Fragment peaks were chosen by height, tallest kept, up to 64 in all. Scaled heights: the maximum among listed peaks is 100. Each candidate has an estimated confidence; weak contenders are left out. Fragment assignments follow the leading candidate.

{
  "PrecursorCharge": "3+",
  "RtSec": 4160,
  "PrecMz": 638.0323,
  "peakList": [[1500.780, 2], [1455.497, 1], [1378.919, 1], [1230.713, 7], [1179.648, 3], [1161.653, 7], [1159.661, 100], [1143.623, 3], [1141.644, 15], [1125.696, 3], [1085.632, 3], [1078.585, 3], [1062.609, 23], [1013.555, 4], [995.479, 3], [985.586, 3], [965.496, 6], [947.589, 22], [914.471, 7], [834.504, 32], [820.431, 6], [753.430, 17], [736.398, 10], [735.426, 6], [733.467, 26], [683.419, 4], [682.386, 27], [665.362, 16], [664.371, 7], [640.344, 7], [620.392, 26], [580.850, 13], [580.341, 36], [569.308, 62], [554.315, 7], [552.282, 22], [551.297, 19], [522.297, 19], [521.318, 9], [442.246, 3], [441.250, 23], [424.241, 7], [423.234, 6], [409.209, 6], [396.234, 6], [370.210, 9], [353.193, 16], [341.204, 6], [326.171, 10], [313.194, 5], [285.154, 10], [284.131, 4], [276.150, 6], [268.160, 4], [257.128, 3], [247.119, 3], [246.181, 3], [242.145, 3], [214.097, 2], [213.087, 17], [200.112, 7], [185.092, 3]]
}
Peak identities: y(2) +VK = 246.181 | y(4) +QF = 521.318 | y(5) +V = 620.392 | y(6) +L = 733.467 | y(7) +T = 834.504 | y(8) +L = 947.589 | y(9) +D = 1062.609 | y(10) +P = 1159.661 | y(10)^2+ = 580.341 | y(11) +A = 1230.713 | b(3) +QAG = 257.128 | b(4) +L = 370.210 | b(5) +A = 441.250 | b(6) +Q = 569.308 | b(7) +I = 682.386 | b(8) +A = 753.430 | b(10) +PD = 965.496 | b(11) +L = 1078.585 | b(12) +T = 1179.648 | y(10)-H2O = 1141.644 | b(4)-NH3 = 353.193 | b(5)-H2O = 423.234 | b(6)-H2O = 551.297 | b(6)-NH3 = 552.282 | b(7)-H2O = 664.371 | b(7)-NH3 = 665.362 | b(8)-H2O = 735.426 | b(8)-NH3 = 736.398 | b(12)-H2O = 1161.653 | internal-PD-CO = 185.092 | internal-PD = 213.087 | internal-PDL = 326.171 | b(5) M+1 = 442.246 | y(10)^2+ M+1 = 580.850
Candidates: {"QAGLAQIAPDLTLVQFVK": 0.99}
Precursor mass error: -4.1 ppm
Explained intensity: 81%
Bonds covered: 13 of 17

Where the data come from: The proteins underwent trypsin digestion.